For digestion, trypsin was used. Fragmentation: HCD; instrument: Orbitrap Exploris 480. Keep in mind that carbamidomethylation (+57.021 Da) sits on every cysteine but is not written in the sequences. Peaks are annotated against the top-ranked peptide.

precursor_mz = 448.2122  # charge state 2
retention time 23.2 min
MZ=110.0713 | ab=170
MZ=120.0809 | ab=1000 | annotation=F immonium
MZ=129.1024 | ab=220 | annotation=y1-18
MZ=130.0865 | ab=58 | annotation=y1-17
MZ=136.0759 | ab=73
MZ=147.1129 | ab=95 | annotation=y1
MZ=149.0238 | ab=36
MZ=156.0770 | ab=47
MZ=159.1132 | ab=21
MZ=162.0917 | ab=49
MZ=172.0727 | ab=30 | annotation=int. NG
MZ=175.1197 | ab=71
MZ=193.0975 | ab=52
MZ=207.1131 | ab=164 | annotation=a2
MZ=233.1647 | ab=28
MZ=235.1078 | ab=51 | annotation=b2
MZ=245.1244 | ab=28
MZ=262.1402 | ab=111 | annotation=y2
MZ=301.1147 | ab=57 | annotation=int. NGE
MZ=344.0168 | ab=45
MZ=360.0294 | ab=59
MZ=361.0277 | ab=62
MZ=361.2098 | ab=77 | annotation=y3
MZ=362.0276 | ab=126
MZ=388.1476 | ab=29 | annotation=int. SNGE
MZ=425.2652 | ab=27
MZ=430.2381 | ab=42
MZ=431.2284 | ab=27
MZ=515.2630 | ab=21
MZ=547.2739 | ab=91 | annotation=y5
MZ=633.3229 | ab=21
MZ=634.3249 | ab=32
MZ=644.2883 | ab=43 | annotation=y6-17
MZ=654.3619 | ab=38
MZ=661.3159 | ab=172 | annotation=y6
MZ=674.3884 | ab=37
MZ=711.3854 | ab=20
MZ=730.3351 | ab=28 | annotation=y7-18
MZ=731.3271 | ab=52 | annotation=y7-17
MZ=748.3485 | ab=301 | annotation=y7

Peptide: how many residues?
Its length is 8 residues.

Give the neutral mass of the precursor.
The calculation (m/z − 1.00728) × 2 returns 894.410 Da.

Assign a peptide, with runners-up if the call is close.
{"FSNGEVDK": "99%"}

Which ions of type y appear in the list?
y1, y2, y3, y5, y6 and y7.

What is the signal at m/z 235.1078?
For m/z 235.1078, the assignment is b2: the first 2 residues (FS), charge 1+.

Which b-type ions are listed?
b2.

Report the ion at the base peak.
For m/z 120.0809, the assignment is F immonium: the immonium ion of phenylalanine.